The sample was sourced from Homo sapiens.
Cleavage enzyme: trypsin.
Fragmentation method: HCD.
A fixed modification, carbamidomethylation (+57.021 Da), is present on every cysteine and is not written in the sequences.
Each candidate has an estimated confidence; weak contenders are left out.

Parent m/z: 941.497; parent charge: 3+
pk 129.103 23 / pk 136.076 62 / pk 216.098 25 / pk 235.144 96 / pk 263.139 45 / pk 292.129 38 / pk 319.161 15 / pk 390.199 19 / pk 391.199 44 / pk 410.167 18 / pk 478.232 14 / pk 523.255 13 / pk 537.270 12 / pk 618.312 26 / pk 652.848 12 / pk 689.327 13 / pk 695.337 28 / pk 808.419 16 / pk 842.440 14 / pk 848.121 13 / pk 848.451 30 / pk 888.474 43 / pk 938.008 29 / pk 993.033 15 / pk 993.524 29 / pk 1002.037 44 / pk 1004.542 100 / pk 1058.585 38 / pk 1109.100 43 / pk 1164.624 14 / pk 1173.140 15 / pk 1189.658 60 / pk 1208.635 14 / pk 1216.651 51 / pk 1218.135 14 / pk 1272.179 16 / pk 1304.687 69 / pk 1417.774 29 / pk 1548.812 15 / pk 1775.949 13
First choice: VYQSQTIQVNLMLN[Deamidated]GKPVISAFAGDK (almost certain)
PTMs: deamidation on N14
Molecular formula: C126H204N32O39S
Matched intensity: 90%
Organism: Homo sapiens
Precursor neutral mass: 2821.469 Da
Residues the ladder does not order: V1-Y2, N10-L11, G15-K16, P17-V18, S20-A21, G24-K26
Matched peaks: y1-H2O = 129.103, Imm-Y = 136.076, internal QS = 216.098, a2 = 235.144, b2 = 263.139, internal YQ = 292.129, y3 = 319.161, y4 = 390.199, b3 = 391.199, b4 = 478.232, y5 = 537.270, y13++ = 652.848, b6-H2O = 689.327, y7 = 695.337, y8 = 808.419, y17++ = 888.474, y18++ = 938.008, y19-H2O++ = 993.033, y19-NH3++ = 993.524, y19++ = 1002.037, y10 = 1004.542, y20++ = 1058.585, y21++ = 1109.100, y22-NH3++ = 1164.624, y22++ = 1173.140, y12 = 1189.658, b22-NH3++ = 1208.635, y23++ = 1216.651, b24-H2O++ = 1272.179, y13 = 1304.687, y14 = 1417.774, y15 = 1548.812, y17 = 1775.949